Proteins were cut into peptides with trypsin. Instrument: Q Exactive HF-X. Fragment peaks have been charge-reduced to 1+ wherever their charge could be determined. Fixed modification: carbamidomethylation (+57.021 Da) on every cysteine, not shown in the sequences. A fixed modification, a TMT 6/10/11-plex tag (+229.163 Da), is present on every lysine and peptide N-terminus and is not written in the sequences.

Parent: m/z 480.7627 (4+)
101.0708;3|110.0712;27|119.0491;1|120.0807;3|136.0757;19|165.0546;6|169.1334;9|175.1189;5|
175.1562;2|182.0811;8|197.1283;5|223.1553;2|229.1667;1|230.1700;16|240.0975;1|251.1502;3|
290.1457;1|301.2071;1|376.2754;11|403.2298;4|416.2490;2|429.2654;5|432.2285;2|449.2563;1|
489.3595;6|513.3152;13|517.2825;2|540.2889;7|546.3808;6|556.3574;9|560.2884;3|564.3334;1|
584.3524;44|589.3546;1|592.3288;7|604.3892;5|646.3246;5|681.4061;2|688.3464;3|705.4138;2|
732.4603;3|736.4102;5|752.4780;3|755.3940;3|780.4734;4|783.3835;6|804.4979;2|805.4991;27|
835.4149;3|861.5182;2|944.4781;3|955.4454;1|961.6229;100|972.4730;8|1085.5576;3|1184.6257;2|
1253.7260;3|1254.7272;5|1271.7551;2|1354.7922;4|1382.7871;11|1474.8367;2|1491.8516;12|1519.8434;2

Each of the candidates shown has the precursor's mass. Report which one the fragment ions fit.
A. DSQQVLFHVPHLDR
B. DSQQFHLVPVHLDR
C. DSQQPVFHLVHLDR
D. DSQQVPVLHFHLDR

The peptide is DSQQFHLVPVHLDR (B).

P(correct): 99%
Peak labels: {"101.0708": "imm Q", "110.0712": "imm H", "120.0807": "imm F", "175.1189": "y1", "230.1700": "whole tag", "290.1457": "y2", "403.2298": "y3", "432.2285": "b2", "540.2889": "y4", "560.2884": "b3", "688.3464": "b4", "736.4102": "y6", "835.4149": "b5", "944.4781": "a6", "955.4454": "b6-17", "972.4730": "b6", "1085.5576": "b7", "1184.6257": "b8"}